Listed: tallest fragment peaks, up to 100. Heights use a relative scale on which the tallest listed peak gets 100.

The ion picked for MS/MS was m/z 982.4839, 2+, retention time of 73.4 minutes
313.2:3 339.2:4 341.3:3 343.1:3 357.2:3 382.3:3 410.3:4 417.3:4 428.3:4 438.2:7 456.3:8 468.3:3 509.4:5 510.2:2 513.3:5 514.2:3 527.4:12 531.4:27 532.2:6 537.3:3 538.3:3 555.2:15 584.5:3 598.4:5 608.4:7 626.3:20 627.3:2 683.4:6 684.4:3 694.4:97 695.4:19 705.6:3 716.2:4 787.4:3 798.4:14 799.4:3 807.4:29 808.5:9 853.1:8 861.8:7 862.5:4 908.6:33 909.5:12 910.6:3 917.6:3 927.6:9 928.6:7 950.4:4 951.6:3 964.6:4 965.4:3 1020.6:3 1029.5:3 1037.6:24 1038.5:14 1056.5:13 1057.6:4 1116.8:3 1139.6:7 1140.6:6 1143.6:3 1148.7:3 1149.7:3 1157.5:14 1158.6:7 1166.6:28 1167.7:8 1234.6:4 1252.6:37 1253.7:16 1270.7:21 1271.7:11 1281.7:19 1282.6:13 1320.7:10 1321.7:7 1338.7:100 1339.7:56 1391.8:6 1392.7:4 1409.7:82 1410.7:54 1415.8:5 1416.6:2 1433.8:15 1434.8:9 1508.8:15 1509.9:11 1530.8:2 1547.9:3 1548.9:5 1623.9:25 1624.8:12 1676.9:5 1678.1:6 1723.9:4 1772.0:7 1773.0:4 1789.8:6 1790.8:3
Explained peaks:
417.3: y3+
531.4: y4+
694.4: y5+
807.4: y6+
908.6: y7+
1037.6: y8+
1166.6: y9+
1281.7: y10+
1338.7: y11+
1409.7: y12+
1508.8: y13+
1623.9: y14+
341.3: b4+
456.3: b5+
555.2: b6+
626.3: b7+
683.4: b8+
798.4: b9+
927.6: b10+
1056.5: b11+
1157.5: b12+
1270.7: b13+
1433.8: b14+
1547.9: b15+
1676.9: b16+
1789.8: b17+
513.3: y4-H2O+
1020.6: y8-NH3+
1148.7: y9-H2O+
1320.7: y11-H2O+
537.3: b6-H2O+
608.4: b7-H2O+
1139.6: b12-H2O+
1252.6: b13-H2O+
1415.8: b14-H2O+
1530.8: b15-NH3+
1772.0: b17-H2O+
313.2: a4+
428.3: a5+
527.4: a6+
598.4: a7+
532.2: y4+ 13C
627.3: b7+ 13C
684.4: b8+ 13C
695.4: y5+ 13C
799.4: b9+ 13C
808.5: y6+ 13C
928.6: b10+ 13C
1057.6: b11+ 13C
1140.6: b12-H2O+ 13C
1149.7: y9-H2O+ 13C
1158.6: b12+ 13C
1167.7: y9+ 13C
1253.7: b13-H2O+ 13C
1271.7: b13+ 13C
1282.6: y10+ 13C
1339.7: y11+ 13C
1410.7: y12+ 13C
1434.8: b14+ 13C
1509.9: y13+ 13C
1624.8: y14+ 13C
1678.1: b16+ 13C
1790.8: b17+ 13C
Best hit: AGIVDVAGDEETIYNEIR
Conf.: 0.99
Alternatives: none close
Modified residues: none; Molecular formula: C84H134N22O32; Theoretical neutral mass: 1962.9535 Da; Precursor mass error: -0.1 ppm; Backbone bonds with an ion: 14 of 17; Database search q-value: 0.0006; Protein match: Acetyl-CoA carboxylase, carboxyltransferase component (SAMN02745229_02303, A0A1M5ZIK5); Position in protein: 190-207; Organism: Butyrivibrio fibrisolvens

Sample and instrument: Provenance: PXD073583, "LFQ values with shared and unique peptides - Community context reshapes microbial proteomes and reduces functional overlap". The sample: medium: YCFA medium. Enzyme: trypsin. Note that fragmentation was by CID. Expect fragment mass errors of up to 0.5 m/z.